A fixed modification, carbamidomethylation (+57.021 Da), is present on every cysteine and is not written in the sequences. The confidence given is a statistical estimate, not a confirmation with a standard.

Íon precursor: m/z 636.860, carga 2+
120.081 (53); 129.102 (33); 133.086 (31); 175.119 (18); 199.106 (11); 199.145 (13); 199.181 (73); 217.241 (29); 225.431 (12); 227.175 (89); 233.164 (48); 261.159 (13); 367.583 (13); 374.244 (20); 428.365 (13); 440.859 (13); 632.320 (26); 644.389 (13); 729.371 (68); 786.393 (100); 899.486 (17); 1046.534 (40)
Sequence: IIFIGPPASAMR, 99%
PTMs: none | Monoisotopic mass: 1271.7060 Da | Share of listed intensity explained: 68% | Backbone bonds with an ion: 6 of 11 | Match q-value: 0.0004 | From protein: Acetyl-CoA carboxylase (CUT6, A0A9P8NP38) | Organism: Aspergillus fumigatus | Precursor neutral mass: 1271.705 Da | Order taken from the database: P7-M11
Peak identities: 786.39: y8, 227.18: b2, 199.18: a2, 729.37: y7, 120.08: F immonium, 233.16: internal-IF-CO, 632.32: y6, 374.24: b3, 175.12: y1, 261.16: internal-IF

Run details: Species sampled: Aspergillus fumigatus CEA10. For digestion, trypsin was used. The instrument in this experiment was Q Exactive HF.